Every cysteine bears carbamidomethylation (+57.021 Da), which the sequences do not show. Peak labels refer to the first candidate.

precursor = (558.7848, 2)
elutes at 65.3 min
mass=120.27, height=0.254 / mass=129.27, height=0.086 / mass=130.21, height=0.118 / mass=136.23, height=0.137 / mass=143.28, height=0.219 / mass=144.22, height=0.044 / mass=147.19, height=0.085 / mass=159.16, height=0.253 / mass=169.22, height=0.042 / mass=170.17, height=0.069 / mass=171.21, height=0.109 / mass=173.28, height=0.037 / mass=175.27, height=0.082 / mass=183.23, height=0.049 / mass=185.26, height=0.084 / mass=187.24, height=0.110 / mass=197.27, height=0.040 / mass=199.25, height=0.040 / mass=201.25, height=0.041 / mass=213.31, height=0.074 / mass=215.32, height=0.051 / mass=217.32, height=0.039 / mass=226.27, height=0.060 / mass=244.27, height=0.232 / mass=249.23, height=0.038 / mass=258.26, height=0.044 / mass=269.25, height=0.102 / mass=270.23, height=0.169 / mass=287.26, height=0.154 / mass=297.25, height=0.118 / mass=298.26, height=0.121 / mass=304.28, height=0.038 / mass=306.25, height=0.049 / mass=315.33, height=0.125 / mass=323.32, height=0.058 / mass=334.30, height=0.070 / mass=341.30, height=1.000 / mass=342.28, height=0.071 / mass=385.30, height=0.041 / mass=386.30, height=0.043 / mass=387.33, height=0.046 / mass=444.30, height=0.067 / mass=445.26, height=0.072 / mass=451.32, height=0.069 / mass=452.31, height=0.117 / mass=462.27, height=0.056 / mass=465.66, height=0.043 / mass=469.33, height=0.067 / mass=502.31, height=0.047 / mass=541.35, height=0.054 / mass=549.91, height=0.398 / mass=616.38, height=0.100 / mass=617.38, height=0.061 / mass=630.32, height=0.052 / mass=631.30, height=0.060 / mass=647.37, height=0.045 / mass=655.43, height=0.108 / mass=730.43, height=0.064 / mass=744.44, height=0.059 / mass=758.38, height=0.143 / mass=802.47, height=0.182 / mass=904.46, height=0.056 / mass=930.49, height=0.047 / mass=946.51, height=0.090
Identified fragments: 147.19 (y1), 244.27 (y2), 341.30 (y3), 469.33 (y4), 655.43 (y5), 802.47 (y6), 315.33 (b2), 462.27 (b3), 130.21 (y1-NH3), 226.27 (y2-H2O), 323.32 (y3-H2O), 451.32 (y4-H2O), 452.31 (y4-NH3), 297.25 (b2-H2O), 298.26 (b2-NH3), 444.30 (b3-H2O), 445.26 (b3-NH3), 630.32 (b4-H2O), 631.30 (b4-NH3), 758.38 (b5-H2O), 287.26 (a2), 549.91 (precursor-H2O++), 120.27 (F immonium), 159.16 (W immonium)
Peptide: QWFWQPPK (99%)
Matched intensity: 59%; Backbone bonds with an ion: 6 of 7; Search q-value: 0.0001; Precursor neutral mass: 1115.555 Da; Residues the ladder does not order: Q1-W2

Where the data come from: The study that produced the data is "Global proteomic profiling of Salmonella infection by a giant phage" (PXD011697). This sample is of Salmonella phage SPN3US origin. Recorded for this sample: material: cells; medium: M9CA medium with glucose. Digestion: trypsin. Run on Orbitrap Fusion Lumos. The fragment scans are low resolution (about ±0.5 m/z).